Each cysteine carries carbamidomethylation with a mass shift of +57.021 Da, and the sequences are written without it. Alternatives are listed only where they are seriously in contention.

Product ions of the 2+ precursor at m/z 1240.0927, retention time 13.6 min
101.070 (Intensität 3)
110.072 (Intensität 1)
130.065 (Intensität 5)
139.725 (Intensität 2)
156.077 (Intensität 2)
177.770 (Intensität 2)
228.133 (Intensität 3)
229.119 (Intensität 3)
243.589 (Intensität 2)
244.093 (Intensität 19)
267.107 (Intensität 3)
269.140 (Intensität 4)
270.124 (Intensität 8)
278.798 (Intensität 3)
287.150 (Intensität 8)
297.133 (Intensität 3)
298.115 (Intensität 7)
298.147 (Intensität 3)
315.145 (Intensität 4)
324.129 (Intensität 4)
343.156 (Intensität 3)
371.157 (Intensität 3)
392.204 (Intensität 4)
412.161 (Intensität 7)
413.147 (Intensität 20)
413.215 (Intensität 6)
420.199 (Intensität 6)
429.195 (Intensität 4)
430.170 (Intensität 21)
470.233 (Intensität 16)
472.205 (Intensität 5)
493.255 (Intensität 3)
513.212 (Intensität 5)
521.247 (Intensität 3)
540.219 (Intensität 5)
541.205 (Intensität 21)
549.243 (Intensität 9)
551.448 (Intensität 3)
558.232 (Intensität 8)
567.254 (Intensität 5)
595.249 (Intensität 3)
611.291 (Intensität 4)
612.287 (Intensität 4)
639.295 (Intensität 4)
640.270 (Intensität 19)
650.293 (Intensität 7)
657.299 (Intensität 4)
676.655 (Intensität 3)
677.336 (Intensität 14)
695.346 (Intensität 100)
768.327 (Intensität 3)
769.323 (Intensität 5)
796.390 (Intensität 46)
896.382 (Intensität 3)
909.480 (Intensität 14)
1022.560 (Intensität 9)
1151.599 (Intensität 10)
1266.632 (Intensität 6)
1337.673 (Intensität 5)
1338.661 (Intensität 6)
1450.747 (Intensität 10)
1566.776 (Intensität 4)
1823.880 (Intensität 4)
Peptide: QWDQVEQDLADELITPQGHEK [firm, 99%]
Calculated mass: 2478.1663 Da
Precursor mass error: +1.8 ppm
Explained intensity: 83%
Residues the ladder does not order: Q1-W2, E6-D8, P16-Q17, H19-K21
Peak identities: 101.070: a1, 110.072: imm H, 228.133: internal-QV, 229.119: internal-VE, 244.093: internal-DQ, 267.107: internal-HE, 287.150: a2, 297.133: b2-H2O, 298.115: b2-NH3, 315.145: b2, 324.129: internal-GHE, 412.161: b3-H2O, 413.147: b3-NH3, 413.215: y3, 420.199: internal-PQGH, 429.195: internal-LADE, 430.170: b3, 470.233: y4, 472.205: internal-DQVE, 540.219: b4-H2O, 541.205: b4-NH3, 549.243: internal-PQGHE, 558.232: b4, 639.295: b5-H2O, 640.270: b5-NH3, 657.299: b5, 677.336: y6-H2O, 695.346: y6, 768.327: b6-H2O, 769.323: b6-NH3, 796.390: y7, 896.382: b7-H2O, 909.480: y8, 1022.560: y9, 1151.599: y10, 1266.632: y11, 1337.673: y12, 1450.747: y13

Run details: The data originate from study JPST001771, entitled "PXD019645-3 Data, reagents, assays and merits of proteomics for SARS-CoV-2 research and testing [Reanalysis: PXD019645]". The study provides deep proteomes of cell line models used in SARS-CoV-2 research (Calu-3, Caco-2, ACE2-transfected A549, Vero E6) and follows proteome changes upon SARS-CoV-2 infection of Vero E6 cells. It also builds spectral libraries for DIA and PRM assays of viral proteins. The proteins underwent trypsin digestion. What were the spectra measured on? Orbitrap Fusion Lumos.